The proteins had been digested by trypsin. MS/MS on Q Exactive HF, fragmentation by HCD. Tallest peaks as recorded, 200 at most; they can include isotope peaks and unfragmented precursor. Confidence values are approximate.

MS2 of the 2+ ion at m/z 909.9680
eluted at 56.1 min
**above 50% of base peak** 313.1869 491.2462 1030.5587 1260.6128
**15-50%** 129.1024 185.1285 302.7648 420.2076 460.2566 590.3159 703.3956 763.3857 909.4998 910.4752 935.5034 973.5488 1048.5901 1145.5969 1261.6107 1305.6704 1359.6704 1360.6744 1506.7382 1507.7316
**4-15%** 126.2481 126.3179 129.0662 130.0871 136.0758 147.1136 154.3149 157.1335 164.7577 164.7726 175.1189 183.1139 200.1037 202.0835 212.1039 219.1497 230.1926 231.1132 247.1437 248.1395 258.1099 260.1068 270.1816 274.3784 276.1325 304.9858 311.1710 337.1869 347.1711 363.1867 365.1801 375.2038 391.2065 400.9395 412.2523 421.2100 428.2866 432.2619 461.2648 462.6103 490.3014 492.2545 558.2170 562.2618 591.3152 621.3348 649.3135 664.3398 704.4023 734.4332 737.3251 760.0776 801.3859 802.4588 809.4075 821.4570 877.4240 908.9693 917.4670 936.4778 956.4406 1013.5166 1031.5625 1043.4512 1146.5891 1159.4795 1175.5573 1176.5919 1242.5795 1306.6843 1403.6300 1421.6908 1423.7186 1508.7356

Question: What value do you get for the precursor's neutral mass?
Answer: That works out to 1817.921 Da: (m/z − 1.00728) × 2.

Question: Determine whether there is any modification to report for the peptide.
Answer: None to report.

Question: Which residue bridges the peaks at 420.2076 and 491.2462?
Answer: The gap equals 71.0386 and corresponds to alanine (A), which has a residue mass of 71.0371.

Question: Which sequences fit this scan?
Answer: LAQFVDDGGNVLVAGSEK
ID confidence: 99%

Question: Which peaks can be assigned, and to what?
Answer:
129.0662,AG internal
129.1024,y1-H2O
130.0871,y1-NH3
147.1136,y1
157.1335,a2
185.1285,b2
200.1037,AQ internal
219.1497,FV-CO internal
247.1437,FV internal
248.1395,QF-CO internal
276.1325,QF internal
313.1869,b3
347.1711,AQF internal
363.1867,y3
375.2038,QFV internal
420.2076,y4
421.2100,y4 13C
432.2619,a4
460.2566,b4
491.2462,y5
492.2545,y5 13C
590.3159,y6
591.3152,y6 13C
703.3956,y7
704.4023,y7 13C
802.4588,y8
809.4075,y16-NH3^2+
973.5488,y10
1013.5166,y11-NH3
1030.5587,y11
1031.5625,y11 13C
1145.5969,y12
1242.5795,y13-H2O
1260.6128,y13
1261.6107,y13 13C
1359.6704,y14
1360.6744,y14 13C
1506.7382,y15
1507.7316,y15 13C
1508.7356,y15 13C2